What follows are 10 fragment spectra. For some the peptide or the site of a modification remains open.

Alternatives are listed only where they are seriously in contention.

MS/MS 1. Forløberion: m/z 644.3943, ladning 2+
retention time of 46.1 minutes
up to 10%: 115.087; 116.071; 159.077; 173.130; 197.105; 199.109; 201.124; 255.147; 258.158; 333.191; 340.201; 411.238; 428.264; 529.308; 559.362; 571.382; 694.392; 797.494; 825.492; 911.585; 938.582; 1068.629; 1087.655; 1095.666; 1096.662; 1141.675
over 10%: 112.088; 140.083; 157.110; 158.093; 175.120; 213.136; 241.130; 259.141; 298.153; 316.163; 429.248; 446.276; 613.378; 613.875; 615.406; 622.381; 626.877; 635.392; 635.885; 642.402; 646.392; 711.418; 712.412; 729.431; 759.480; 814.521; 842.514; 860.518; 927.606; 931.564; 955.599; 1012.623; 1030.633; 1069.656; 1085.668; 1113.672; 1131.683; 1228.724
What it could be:
1) RTVATLSILGTR [almost certain]
Peak identities: {"y1": 175.120, "y3": 333.191, "y4": 446.276, "y5": 559.362, "y6": 646.392, "y7": 759.480, "y8": 860.518, "y9": 931.564, "y10": 1030.633, "y11": 1131.683, "b2": 258.158, "b4": 428.264, "b5": 529.308, "b6": 642.402, "b7": 729.431, "b8": 842.514, "b9": 955.599, "b10": 1012.623, "b11": 1113.672, "y1-H2O": 157.110, "y1-NH3": 158.093, "y2-NH3": 259.141, "y3-NH3": 316.163, "y4-NH3": 429.248, "b2-NH3": 241.130, "b3-NH3": 340.201, "b4-NH3": 411.238, "b7-H2O": 711.418, "b8-NH3": 825.492, "b9-NH3": 938.582, "b11-H2O": 1095.666, "a8": 814.521, "a9": 927.606, "prec-H2O 2+": 635.392, "prec-NH3 2+": 635.885, "internal GT": 159.077, "internal TV-CO": 173.130, "internal TV": 201.124, "imm(R-NH3)": 112.088, "b11-H2O M+1": 1096.662}

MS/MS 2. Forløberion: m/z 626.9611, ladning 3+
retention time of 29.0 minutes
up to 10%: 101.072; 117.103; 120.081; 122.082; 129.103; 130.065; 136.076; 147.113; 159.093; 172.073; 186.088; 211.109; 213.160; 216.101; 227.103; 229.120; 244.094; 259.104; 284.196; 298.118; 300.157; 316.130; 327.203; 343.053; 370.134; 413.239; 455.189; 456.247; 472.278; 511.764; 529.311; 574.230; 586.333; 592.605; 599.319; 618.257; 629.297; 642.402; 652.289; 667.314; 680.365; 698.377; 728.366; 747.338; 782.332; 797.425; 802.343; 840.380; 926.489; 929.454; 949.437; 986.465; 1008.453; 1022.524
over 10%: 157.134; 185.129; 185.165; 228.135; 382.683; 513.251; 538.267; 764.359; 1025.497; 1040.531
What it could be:
1) IAVEWESNGQPENNYK as its M+1 isotope [highly likely]
Peak identities: {"y1": 147.113, "y4": 538.267, "y5": 667.314, "y6": 764.359, "y6 2+": 382.683, "y8": 949.437, "b2": 185.129, "b3": 284.196, "b4": 413.239, "b5": 599.319, "b6": 728.366, "b8": 929.454, "b9": 986.465, "y1-H2O": 129.103, "y6-NH3": 747.338, "a2": 157.134, "internal NG": 172.073, "internal GQ": 186.088, "internal VE-H2O": 211.109, "internal EN-CO": 216.101, "internal PE": 227.103, "internal VE": 229.120, "internal EN": 244.094, "internal SNG": 259.104, "internal EW-H2O": 298.118, "internal AVE": 300.157, "internal EW": 316.130, "internal PENN": 455.189, "internal PENNY": 618.257, "imm(Q)": 101.072, "imm(Y)": 136.076, "imm(W)": 159.093}

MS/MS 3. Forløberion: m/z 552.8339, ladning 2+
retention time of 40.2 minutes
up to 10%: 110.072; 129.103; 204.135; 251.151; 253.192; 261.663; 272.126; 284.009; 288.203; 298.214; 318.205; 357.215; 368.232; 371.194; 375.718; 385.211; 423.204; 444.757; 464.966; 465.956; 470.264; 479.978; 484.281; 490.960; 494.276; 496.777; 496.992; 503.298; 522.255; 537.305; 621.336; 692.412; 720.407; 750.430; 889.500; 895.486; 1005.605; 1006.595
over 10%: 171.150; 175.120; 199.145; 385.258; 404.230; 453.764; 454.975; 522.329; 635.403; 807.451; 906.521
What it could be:
1) VVVGDLHPLR [almost certain]
Peak identities: {"y1": 175.120, "y2": 288.203, "y3": 385.258, "y5": 635.403, "y5 2+": 318.205, "y6": 750.430, "y6 2+": 375.718, "y7": 807.451, "y7 2+": 404.230, "y8": 906.521, "y8 2+": 453.764, "y9 2+": 503.298, "b2": 199.145, "b3": 298.214, "b5": 470.264, "b7": 720.407, "y3-NH3": 368.232, "y8-NH3": 889.500, "y8-H2O 2+": 444.757, "a2": 171.150, "a7": 692.412, "internal LH": 251.151, "internal VGD": 272.126, "internal VVGD": 371.194, "internal VGDL": 385.211, "internal GDLH": 423.204, "imm(H)": 110.072}

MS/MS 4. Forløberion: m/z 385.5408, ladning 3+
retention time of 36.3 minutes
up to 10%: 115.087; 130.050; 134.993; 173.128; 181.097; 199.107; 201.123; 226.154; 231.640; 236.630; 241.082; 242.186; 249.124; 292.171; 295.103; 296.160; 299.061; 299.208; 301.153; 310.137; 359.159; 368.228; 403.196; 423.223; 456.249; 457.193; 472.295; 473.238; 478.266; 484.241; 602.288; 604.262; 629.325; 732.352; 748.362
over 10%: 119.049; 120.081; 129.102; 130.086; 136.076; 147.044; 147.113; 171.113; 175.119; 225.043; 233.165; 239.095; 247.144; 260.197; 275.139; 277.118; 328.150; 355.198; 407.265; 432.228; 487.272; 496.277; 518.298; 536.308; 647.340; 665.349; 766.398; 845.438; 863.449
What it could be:
1) YKPTEEFIK [almost certain]
Peak identities: {"y1": 147.113, "y2": 260.197, "y3": 407.265, "y4": 536.308, "y5": 665.349, "y6": 766.398, "y7": 863.449, "y7 2+": 432.228, "y8 2+": 496.277, "y1-H2O": 129.102, "y1-NH3": 130.086, "y2-H2O": 242.186, "y4-H2O": 518.298, "y5-H2O": 647.340, "y7-H2O": 845.438, "y7-H2O 2+": 423.223, "y8-H2O 2+": 487.272, "b2-NH3": 275.139, "b4-NH3": 473.238, "b4-H2O 2+": 236.630, "b5-NH3": 602.288, "b5-H2O 2+": 301.153, "internal PT-CO": 171.113, "internal PT-H2O": 181.097, "internal PT": 199.107, "internal KP": 226.154, "internal EF-CO": 249.124, "internal EF": 277.118, "internal PTE-H2O": 310.137, "internal PTE": 328.150, "internal PTEE": 457.193, "internal PTEEF": 604.262, "imm(F)": 120.081, "imm(Y)": 136.076}

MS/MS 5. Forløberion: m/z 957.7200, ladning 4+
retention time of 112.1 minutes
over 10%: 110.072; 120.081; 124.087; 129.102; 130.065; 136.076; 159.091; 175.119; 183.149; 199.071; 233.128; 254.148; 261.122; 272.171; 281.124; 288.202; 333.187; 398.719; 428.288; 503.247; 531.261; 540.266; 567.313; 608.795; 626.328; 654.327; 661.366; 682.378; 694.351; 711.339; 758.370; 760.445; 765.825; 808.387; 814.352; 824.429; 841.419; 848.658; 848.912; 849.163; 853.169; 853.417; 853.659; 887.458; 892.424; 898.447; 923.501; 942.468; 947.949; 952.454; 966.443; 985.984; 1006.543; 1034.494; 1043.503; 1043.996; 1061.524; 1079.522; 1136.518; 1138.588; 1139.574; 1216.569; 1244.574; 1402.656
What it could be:
1) [+42.0106]-TLKYPIEHGIVTNWDDMEKIWHHTFYNELR [highly likely]
Peak identities: {"y1": 175.119, "y2": 288.202, "y5": 694.351, "y6": 841.419, "y7": 942.468, "y8": 1079.522, "y8 2+": 540.266, "y9": 1216.569, "y9 2+": 608.795, "y10": 1402.656, "y11 2+": 758.370, "y14 2+": 952.454, "y8-H2O": 1061.524, "y8-H2O 2+": 531.261, "b8-H2O": 1006.543, "internal YP-CO": 233.128, "internal YP": 261.122, "internal YPIE": 503.247, "imm(H)": 110.072, "imm(F)": 120.081, "imm(Y)": 136.076, "imm(W)": 159.091}

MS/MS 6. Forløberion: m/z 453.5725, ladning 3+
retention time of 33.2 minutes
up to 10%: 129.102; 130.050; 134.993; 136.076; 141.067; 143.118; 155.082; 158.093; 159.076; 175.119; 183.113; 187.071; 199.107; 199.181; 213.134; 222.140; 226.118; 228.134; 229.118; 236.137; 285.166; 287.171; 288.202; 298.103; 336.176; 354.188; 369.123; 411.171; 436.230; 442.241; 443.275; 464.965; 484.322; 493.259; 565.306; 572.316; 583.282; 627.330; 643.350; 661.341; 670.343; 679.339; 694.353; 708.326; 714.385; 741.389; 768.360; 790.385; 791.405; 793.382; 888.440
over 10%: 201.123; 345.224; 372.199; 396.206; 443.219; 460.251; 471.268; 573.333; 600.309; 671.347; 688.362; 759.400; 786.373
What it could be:
1) RQSVEADIN[+0.9840]GLR [almost certain]
Peak identities: {"y1": 175.119, "y2": 288.202, "y3": 345.224, "y4": 460.251, "y5": 573.333, "y5 2+": 287.171, "y6": 688.362, "y7": 759.400, "y8": 888.440, "b2": 285.166, "b3": 372.199, "b4": 471.268, "b4 2+": 236.137, "b5": 600.309, "b6": 671.347, "b6 2+": 336.176, "b7": 786.373, "y1-NH3": 158.093, "y4-H2O": 442.241, "y4-NH3": 443.219, "y7-H2O": 741.389, "b3-H2O": 354.188, "b5-NH3": 583.282, "b7-H2O": 768.360, "a4": 443.275, "a5": 572.316, "a6": 643.350, "internal AD-CO": 159.076, "internal AD": 187.071, "internal VE-CO": 201.123, "internal VE": 229.118}

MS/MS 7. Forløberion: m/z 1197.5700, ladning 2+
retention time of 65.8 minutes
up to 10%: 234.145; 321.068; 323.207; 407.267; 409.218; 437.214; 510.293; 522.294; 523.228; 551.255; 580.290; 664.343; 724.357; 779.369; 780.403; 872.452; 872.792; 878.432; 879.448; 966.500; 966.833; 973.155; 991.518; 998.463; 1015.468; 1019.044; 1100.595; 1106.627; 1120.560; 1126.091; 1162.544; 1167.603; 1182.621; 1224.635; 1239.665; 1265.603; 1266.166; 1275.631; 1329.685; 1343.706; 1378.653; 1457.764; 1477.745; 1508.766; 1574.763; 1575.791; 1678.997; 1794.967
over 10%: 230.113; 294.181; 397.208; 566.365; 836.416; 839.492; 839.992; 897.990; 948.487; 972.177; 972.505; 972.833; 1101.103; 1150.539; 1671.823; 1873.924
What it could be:
1) NN[+0.9840]YKTTPPVLDSDGSFFLYSK [about even]
2) N[+0.9840]NYKTTPPVLDSDGSFFLYSK [about even]
Too few site-determining ions to place the modification firmly.
Peak identities for the leading candidate: {"y2": 234.145, "y3": 397.208, "y4": 510.293, "y8": 948.487, "y10": 1150.539, "y12": 1378.653, "y14": 1574.763, "y15": 1671.823, "y15 2+": 836.416, "y17": 1873.924, "y16-NH3 2+": 878.432, "internal PPV": 294.181, "internal PPVL": 407.267, "internal PPVLD": 522.294}

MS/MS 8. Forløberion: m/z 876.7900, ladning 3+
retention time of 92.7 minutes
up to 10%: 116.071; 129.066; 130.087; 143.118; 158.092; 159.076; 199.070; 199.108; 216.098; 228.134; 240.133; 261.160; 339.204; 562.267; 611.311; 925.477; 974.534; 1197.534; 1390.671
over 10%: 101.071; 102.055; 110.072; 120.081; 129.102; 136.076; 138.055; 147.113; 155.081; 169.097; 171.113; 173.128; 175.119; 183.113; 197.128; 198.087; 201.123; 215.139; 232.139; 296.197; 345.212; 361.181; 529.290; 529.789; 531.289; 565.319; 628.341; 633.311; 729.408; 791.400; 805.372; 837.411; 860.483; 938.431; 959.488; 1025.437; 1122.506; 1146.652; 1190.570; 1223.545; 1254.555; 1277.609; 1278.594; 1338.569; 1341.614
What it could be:
1) IRKDLYANTVLSGGTTM[+15.9949]YPGIADR [highly likely]
Peak identities: {"y1": 175.119, "y3": 361.181, "y5": 531.289, "y6": 628.341, "y7": 791.400, "y8": 938.431, "y11": 1197.534, "y12": 1254.555, "y13": 1341.614, "b7": 860.483, "b8": 974.534, "y1-NH3": 158.092, "y6-NH3": 611.311, "y10-H2O": 1122.506, "y10-NH3 2+": 562.267, "y12-CH4SO": 1190.570, "y13-CH4SO": 1277.609, "b9-H2O 2+": 529.290, "b9-NH3 2+": 529.789, "internal GI-CO": 143.118, "internal PG": 155.081, "internal GT": 159.076, "internal GI": 171.113, "internal TV-CO": 173.128, "internal TV-H2O": 183.113, "internal NT-H2O": 198.087, "internal TV": 201.123, "internal NT": 216.098, "imm(Y)": 136.076}

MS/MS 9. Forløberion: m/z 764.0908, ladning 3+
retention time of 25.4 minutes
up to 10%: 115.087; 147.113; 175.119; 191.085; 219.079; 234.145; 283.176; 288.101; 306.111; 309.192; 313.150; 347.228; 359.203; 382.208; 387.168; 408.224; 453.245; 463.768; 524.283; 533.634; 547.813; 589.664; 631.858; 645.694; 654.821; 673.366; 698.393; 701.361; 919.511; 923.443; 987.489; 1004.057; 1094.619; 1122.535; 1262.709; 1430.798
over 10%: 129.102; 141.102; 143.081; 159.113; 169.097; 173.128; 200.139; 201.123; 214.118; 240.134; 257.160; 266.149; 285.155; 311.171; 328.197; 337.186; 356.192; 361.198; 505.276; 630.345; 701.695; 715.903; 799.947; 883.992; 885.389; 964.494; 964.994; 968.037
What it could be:
1) AAAAAPAPAPAPAPAPAPAKPKEEK [almost certain]
Peak identities: {"y1": 147.113, "y5": 630.345, "y8 2+": 463.768, "y10": 1094.619, "y10 2+": 547.813, "y12": 1262.709, "y12 2+": 631.858, "y14": 1430.798, "y14 2+": 715.903, "y16 2+": 799.947, "y18 2+": 883.992, "y19 2+": 919.511, "y20 2+": 968.037, "b2": 143.081, "b3": 214.118, "b4": 285.155, "b5": 356.192, "b6": 453.245, "b7": 524.283, "y1-H2O": 129.102, "a2": 115.087, "a4": 257.160, "a5": 328.197, "internal AP-CO": 141.102, "internal AP": 169.097, "internal AK": 200.139, "internal AAP": 240.134, "internal PAP": 266.149, "internal AAAP": 311.171, "internal APAP": 337.186, "internal PAPAPA": 505.276}

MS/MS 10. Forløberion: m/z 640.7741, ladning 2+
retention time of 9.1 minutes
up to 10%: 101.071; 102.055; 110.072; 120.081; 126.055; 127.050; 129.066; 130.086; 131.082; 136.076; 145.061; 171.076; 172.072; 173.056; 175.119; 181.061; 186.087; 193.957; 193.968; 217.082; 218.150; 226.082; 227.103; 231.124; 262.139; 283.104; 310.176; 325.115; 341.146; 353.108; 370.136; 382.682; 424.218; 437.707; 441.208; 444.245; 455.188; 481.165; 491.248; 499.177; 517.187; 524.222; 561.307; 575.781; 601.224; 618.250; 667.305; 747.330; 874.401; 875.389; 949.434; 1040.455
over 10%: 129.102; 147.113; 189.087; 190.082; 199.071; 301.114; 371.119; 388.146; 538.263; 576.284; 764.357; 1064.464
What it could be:
1) ESN[+0.9840]GQPENNYK [almost certain]
Peak identities: {"y1": 147.113, "y2": 310.176, "y3": 424.218, "y4": 538.263, "y5": 667.305, "y6": 764.357, "y6 2+": 382.682, "y8": 949.434, "y9": 1064.464, "b2": 217.082, "b5": 517.187, "y1-H2O": 129.102, "y1-NH3": 130.086, "y6-NH3": 747.330, "y7-H2O": 874.401, "y7-NH3": 875.389, "y7-H2O 2+": 437.707, "y9-NH3 2+": 524.222, "b2-H2O": 199.071, "b4-H2O": 371.119, "b5-H2O": 499.177, "a1": 102.055, "a2": 189.087, "internal N[+0.9840]G-CO": 145.061, "internal N[+0.9840]G": 173.056, "internal GQ": 186.087, "internal PE": 227.103, "internal N[+0.9840]GQ": 301.114, "internal PEN": 341.146, "internal SN[+0.9840]GQ": 388.146, "internal PENN": 455.188, "internal PENNY": 618.250, "imm(Q)": 101.071, "imm(Y)": 136.076}

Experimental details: The biological source of the sample is Homo sapiens. Fragmentation method: HCD.